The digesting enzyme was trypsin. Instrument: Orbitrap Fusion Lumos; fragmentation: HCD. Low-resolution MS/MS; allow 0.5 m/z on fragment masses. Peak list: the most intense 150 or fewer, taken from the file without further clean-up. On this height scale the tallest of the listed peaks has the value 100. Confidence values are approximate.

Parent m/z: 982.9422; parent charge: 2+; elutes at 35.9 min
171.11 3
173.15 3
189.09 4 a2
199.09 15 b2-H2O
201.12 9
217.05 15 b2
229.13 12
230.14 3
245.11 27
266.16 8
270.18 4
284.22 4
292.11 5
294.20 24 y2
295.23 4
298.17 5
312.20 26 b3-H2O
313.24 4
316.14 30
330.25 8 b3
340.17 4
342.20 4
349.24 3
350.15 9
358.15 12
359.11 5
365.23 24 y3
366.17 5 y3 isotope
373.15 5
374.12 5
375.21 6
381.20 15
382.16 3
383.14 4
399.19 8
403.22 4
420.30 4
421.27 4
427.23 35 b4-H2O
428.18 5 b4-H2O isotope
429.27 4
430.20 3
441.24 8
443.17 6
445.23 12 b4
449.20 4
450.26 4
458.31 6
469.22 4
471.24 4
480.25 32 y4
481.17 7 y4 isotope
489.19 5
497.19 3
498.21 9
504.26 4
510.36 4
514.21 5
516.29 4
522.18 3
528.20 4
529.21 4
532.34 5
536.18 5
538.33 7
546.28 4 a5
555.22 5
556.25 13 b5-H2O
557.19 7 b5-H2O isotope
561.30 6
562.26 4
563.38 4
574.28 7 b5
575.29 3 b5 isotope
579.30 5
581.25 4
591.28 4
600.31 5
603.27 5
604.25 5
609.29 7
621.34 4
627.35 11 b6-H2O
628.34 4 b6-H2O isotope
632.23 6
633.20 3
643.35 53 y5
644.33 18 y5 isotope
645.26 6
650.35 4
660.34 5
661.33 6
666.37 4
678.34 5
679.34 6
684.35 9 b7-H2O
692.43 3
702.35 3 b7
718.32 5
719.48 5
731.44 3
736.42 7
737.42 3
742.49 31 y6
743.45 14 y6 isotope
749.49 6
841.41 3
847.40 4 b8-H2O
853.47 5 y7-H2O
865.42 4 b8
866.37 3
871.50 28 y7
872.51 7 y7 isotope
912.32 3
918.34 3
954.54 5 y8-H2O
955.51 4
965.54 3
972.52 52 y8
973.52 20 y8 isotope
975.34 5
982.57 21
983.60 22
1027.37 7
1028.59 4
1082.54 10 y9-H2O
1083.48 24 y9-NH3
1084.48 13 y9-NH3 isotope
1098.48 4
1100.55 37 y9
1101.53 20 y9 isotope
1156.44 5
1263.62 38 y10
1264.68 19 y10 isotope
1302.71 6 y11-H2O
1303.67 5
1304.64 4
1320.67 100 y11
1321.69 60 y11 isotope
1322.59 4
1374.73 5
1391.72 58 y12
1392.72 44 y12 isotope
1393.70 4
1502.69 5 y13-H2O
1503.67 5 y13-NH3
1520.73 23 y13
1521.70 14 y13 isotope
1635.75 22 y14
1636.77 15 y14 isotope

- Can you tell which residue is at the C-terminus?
  Lysine, K.

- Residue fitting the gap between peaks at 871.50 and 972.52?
  The step is 101.02; threonine (T) has residue mass 101.05 and matches it.

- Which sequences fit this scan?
  ESLDEAGYQTEVYDAFK
Conf.: 99%

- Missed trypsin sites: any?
  No.

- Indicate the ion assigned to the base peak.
  m/z 1320.67 is assigned as y11, that is, the last 11 residues (GYQTEVYDAFK), charge 1+.

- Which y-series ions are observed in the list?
  y2, y3, y4, y5, y6, y7, y8, y9, y10, y11, y12, y13 and y14.

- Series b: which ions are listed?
  b2, b3, b4, b5, b7 and b8.